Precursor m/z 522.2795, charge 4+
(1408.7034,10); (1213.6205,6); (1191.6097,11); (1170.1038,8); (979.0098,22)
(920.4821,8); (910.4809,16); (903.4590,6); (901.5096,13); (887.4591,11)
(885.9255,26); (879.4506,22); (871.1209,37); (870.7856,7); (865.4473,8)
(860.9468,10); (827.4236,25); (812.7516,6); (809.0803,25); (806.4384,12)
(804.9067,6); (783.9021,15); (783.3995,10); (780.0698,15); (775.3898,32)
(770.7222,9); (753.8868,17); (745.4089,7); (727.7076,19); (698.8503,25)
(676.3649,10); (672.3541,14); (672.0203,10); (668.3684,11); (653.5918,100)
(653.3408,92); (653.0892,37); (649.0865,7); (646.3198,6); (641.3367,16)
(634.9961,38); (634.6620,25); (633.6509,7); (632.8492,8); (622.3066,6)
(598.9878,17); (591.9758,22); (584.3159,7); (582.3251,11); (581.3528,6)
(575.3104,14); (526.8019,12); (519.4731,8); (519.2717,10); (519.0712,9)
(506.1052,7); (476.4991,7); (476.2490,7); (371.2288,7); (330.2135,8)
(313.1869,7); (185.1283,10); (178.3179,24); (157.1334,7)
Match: ALQYVVDNDRDSLTIVHK - almost certain
PTMs: none
Chemical formula: C91H148N26O30
Monoisotopic mass: 2085.0855 Da
Bond coverage: 13 of 17
Neutral mass: 2085.089 Da
Order not shown by the fragments: D11-L13, T14-I15
Annotated peaks:
(1408.7034,10) [none]; (1213.6205,6) [none]; (1191.6097,11) [c10+]; (1170.1038,8) [none]; (979.0098,22) [c17++]
(920.4821,8) [c8+]; (910.4809,16) [c16++]; (903.4590,6) [b8+]; (901.5096,13) [none]; (887.4591,11) [y15++]
(885.9255,26) [none]; (879.4506,22) [z15++]; (871.1209,37) [none]; (870.7856,7) [none]; (865.4473,8) [none]
(860.9468,10) [c15++]; (827.4236,25) [none]; (812.7516,6) [none]; (809.0803,25) [none]; (806.4384,12) [c7+]
(804.9067,6) [none]; (783.9021,15) [none]; (783.3995,10) [none]; (780.0698,15) [none]; (775.3898,32) [none]
(770.7222,9) [none]; (753.8868,17) [c13++]; (745.4089,7) [none]; (727.7076,19) [none]; (698.8503,25) [z12++]
(676.3649,10) [none]; (672.3541,14) [y17+++]; (672.0203,10) [none]; (668.3684,11) [none]; (653.5918,100) [none]
(653.3408,92) [none]; (653.0892,37) [none]; (649.0865,7) [none]; (646.3198,6) [none]; (641.3367,16) [z11++]
(634.9961,38) [y16+++ isotope]; (634.6620,25) [y16+++]; (633.6509,7) [none]; (632.8492,8) [none]; (622.3066,6) [none]
(598.9878,17) [none]; (591.9758,22) [y15+++]; (584.3159,7) [z10++]; (582.3251,11) [none]; (581.3528,6) [z5+]
(575.3104,14) [none]; (526.8019,12) [z9++]; (519.4731,8) [none]; (519.2717,10) [none]; (519.0712,9) [none]
(506.1052,7) [none]; (476.4991,7) [none]; (476.2490,7) [b4+]; (371.2288,7) [none]; (330.2135,8) [c3+]
(313.1869,7) [b3+]; (185.1283,10) [b2+]; (178.3179,24) [none]; (157.1334,7) [a2+]

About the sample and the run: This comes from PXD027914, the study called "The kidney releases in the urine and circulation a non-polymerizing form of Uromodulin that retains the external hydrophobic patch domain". The sample: organism: Homo sapiens; method: Orbitrap Fusion Lumos, trypsin digest, EThcD. The digesting enzyme was trypsin. Fragmentation used: EThcD.